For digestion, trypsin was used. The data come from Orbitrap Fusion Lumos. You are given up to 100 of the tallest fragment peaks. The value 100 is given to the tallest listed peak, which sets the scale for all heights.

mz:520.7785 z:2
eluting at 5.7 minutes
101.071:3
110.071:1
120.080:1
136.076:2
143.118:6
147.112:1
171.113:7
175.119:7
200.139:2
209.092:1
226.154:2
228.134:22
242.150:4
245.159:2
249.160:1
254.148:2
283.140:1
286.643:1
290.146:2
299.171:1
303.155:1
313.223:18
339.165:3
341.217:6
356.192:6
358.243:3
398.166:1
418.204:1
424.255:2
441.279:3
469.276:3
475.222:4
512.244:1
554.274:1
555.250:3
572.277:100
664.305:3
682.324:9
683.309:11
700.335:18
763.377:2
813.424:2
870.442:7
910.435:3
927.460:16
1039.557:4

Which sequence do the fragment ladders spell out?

Given a precursor m/z of 520.7785 and a charge of 2+, the neutral mass equals 1039.542 Da.

y series, reading in from the C-terminus, initial value water plus a proton (19.018):
y1 175.119: +156.101 = R
y2 290.146: +115.027 = D
y3 418.204: +128.058 = Q
y4 475.222: +57.018 = G
y5 572.277: +97.055 = P
y6 700.335: +128.058 = Q
y7 813.424: +113.089 = L/I
y8 870.442: +57.018 = G
y9 927.460: +57.018 = G
Taking the last y ion from MH+ leaves 113.09 = L/I

The b ions, taken from the N-terminus, build up from a proton (1.007):
b2 171.113: +170.106 = possibly A + V, or G + L/I (order not shown)
b3 228.134: +57.021 = G
b4 341.217: +113.083 = L/I
b5 469.276: +128.059 = Q

The peptide LGGLQPGQDR is the match, with a theoretical mass of 1039.541 Da. The steps do not tell L from I, so the letters chosen there are not shown by the ladders.

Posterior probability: 99%
Fragment matches:
- 175.119: y1
- 290.146: y2
- 418.204: y3
- 475.222: y4
- 572.277: y5
- 286.643: y5++
- 700.335: y6
- 813.424: y7
- 870.442: y8
- 927.460: y9
- 171.113: b2
- 228.134: b3
- 341.217: b4
- 469.276: b5
- 555.250: y5-NH3
- 682.324: y6-H2O
- 683.309: y6-NH3
- 910.435: y9-NH3
- 143.118: a2
- 200.139: a3
- 313.223: a4
- 441.279: a5
- 242.150: LQ internal
- 283.140: QPG internal
- 299.171: GLQ internal
- 356.192: GGLQ internal
- 398.166: PGQD internal
- 101.071: imm. Q